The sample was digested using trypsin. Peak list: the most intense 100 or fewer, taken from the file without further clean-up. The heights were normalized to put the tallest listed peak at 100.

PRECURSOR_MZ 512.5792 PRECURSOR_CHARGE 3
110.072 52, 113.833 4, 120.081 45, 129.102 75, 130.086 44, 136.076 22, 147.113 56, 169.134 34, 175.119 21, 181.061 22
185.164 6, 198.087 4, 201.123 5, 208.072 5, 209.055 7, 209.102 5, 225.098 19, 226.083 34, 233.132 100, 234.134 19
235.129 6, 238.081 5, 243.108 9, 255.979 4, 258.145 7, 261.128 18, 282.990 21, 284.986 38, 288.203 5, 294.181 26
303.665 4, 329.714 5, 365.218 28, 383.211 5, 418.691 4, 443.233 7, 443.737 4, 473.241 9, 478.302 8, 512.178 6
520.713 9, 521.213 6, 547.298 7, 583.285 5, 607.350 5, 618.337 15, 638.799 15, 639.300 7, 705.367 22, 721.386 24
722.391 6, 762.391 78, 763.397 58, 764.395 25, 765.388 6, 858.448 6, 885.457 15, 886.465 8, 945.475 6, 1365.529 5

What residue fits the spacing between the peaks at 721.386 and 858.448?
That is a gap of 137.062, so it matches histidine (H) (residue mass 137.059).

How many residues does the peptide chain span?
Length: 13 residues.

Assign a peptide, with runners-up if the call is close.
QNQGYSHNEIAFK, high, 99%

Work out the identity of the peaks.
y(1) 147.113; y(2) 294.181; y(3) 365.218; y(4) 478.302; y(5) 607.350; y(6) 721.386; y(7) 858.448; y(8) 945.475; y(8)²⁺ 473.241; y(10)²⁺ 583.285; b(2) 243.108; y(1)-H2O 129.102; y(1)-NH3 130.086; y(11)-NH3²⁺ 638.799; b(2)-H2O 225.098; b(2)-NH3 226.083; b(9)-H2O²⁺ 520.713; imm. H 110.072; imm. F 120.081; imm. Y 136.076; b(9)-H2O²⁺+i 521.213; y(11)-NH3²⁺+i 639.300; y(6)+i 722.391
Looks chimeric with: M[+15.9949]LGSAQMIR [z=2] - y(1) 175.119; b(2) 261.128; y(2) 288.203; y(4) 547.298; y(5) 618.337; y(6) 705.367; y(7) 762.391